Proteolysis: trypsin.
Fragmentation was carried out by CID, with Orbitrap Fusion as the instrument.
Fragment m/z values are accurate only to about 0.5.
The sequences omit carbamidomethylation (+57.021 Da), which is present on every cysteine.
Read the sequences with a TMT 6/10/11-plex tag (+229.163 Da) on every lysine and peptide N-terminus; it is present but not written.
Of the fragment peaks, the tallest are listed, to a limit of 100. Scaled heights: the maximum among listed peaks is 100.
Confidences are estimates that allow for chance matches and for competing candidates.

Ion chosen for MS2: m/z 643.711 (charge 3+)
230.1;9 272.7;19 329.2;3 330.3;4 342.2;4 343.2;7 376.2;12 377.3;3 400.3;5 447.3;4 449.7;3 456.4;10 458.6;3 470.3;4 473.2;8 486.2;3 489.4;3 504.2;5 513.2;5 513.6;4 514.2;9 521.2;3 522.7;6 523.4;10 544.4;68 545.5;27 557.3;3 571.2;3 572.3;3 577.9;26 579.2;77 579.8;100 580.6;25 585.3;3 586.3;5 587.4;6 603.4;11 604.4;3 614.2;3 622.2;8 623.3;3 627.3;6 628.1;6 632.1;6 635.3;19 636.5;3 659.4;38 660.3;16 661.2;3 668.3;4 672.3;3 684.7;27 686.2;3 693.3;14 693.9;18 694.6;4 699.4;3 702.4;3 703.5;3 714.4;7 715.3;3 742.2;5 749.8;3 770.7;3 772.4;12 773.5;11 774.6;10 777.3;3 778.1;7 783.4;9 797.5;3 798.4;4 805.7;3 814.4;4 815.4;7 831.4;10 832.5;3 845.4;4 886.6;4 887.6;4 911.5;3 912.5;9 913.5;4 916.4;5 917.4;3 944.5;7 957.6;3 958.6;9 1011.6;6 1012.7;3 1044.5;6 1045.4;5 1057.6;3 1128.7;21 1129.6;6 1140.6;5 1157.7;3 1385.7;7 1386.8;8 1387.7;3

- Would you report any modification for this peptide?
  Modifications to report: none.

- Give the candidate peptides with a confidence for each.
  * DLQQTTQLLDPAK, 0.98

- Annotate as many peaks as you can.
  272.7 = y(3)++ | 376.2 = y(1) | 377.3 = y(1) iso1 | 447.3 = y(2) | 514.2 = b(7)-H2O++ or b(7)-NH3++ | 544.4 = y(3) | 545.5 = y(3) iso1 | 579.8 = b(8)++ | 586.3 = b(3) | 659.4 = y(4) | 660.3 = y(4) iso1 | 672.3 = y(10)++ | 693.9 = b(10)++ | 714.4 = b(4) | 715.3 = b(4) iso1 | 772.4 = y(5) | 815.4 = b(5) | 916.4 = b(6) | 917.4 = b(6) iso1 | 1044.5 = b(7) | 1045.4 = b(7) iso1 | 1157.7 = b(8) | 1385.7 = b(10)

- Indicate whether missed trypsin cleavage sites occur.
  No.

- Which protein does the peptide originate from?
  Maltose operon periplasmic protein (malM, P03841), residues 167 to 179.

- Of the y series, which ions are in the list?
  y1, y2, y3, y4, y5 and y10.